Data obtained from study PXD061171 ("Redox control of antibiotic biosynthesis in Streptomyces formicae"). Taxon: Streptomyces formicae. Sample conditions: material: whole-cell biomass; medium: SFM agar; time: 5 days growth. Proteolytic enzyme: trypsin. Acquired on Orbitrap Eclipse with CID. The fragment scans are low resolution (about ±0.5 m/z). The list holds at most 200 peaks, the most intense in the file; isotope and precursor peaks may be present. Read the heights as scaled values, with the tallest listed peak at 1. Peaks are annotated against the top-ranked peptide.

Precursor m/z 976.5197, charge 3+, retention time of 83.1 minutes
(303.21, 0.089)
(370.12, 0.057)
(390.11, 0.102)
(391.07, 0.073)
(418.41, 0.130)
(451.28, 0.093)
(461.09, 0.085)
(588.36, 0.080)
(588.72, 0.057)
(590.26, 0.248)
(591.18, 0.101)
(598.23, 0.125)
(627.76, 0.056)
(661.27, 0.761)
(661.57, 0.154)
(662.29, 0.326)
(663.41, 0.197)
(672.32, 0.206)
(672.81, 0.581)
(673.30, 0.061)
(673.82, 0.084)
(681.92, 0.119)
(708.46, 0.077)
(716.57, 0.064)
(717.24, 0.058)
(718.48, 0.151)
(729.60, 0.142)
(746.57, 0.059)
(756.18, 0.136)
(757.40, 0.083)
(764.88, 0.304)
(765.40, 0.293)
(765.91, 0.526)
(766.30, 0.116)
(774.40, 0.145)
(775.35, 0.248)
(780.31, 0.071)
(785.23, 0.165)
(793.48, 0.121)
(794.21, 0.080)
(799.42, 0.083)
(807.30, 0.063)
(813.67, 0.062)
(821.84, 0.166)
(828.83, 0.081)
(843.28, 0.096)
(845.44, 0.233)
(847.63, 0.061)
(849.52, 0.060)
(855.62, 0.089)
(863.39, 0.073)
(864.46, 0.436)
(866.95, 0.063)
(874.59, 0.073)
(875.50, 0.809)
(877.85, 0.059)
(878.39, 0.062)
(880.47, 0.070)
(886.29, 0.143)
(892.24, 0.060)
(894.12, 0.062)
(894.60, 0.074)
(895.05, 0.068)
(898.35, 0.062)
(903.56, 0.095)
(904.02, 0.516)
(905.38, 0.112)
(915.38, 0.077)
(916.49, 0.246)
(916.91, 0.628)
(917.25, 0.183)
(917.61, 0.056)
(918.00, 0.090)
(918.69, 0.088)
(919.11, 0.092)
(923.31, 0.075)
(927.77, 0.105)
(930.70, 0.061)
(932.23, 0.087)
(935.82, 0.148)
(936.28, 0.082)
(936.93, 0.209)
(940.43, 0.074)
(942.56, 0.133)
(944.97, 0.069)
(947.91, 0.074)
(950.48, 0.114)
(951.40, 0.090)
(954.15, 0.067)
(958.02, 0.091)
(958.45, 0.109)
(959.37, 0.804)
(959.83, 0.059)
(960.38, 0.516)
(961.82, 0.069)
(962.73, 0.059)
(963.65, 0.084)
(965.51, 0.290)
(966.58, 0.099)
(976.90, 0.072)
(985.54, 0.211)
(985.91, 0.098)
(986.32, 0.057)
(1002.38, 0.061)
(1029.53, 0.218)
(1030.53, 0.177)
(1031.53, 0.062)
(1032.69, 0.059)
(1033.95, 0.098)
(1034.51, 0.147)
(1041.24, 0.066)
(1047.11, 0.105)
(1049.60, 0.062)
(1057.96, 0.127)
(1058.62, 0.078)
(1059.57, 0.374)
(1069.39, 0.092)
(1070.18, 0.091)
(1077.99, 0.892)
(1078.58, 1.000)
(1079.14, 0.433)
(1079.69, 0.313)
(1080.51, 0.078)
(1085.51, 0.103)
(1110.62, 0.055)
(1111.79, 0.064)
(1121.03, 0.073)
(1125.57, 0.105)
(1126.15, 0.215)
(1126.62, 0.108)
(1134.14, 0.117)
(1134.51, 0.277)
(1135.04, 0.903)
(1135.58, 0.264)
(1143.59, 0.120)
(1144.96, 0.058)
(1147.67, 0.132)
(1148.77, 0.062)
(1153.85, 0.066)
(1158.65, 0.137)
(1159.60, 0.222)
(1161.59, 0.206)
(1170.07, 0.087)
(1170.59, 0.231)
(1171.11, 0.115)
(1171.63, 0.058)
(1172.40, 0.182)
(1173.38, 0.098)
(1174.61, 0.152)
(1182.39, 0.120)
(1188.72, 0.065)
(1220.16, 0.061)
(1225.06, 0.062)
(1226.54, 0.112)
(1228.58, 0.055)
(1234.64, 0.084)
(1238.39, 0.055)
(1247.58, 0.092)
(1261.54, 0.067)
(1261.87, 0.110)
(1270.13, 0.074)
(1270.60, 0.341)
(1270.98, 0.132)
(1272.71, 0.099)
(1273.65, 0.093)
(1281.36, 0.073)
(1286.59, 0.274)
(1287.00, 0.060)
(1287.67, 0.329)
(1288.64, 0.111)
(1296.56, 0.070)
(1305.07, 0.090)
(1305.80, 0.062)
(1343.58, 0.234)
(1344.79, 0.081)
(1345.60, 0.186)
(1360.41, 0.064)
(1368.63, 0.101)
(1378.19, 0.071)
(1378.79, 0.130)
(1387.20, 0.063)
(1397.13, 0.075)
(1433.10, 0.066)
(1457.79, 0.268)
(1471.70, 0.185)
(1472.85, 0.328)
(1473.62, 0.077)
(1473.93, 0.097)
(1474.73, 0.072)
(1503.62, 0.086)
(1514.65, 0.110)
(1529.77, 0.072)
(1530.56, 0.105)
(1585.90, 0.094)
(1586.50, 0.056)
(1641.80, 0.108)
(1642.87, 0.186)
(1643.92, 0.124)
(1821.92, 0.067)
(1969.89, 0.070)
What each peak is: y2+ = 303.21 | y3+ = 390.11 | b1+ = 418.41 | y4+ = 461.09 | b3+ = 588.36 | y5+ = 590.26 | y5+ isotope = 591.18 | y6+ = 661.27 | b12++ = 764.88 | y7+ = 774.40 | y8+ = 845.44 | b14++ = 878.39 | b6+ = 916.49 | y9+ = 959.37 | b7+ = 1029.53 | b7+ isotope = 1030.53 | y10+ = 1058.62 | b18++ = 1077.99 | b19++ = 1134.14 | b8+ = 1158.65 | y22++ = 1170.59 | y11+ = 1172.40 | y11+ isotope = 1173.38 | b9+ = 1272.71 | b9+ isotope = 1273.65 | y12+ = 1286.59 | b10+ = 1343.58 | b11+ = 1471.70 | b13+ = 1641.80
Best candidate: [+304.2071]-IGIEAQIENAQGLNNVNAIAEASQR
Assignment confidence: high
Alternative assignments: nothing close
Chemical formula: C117[13C]7H208N36[15N]2O43
Calculated mass: 2926.5433 Da
Matched intensity: 21%
Bond coverage: 20 of 24
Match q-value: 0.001
Protein match: L-malyl-CoA/beta-methylmalyl-CoA lyase, actinobacterial type (KY5_6785c, A0A291QK24)
Location: 132-156
Measured neutral mass: 2926.537 Da
Order not fixed by the main ion series: G2-I3, E4-Q6, Q24-R25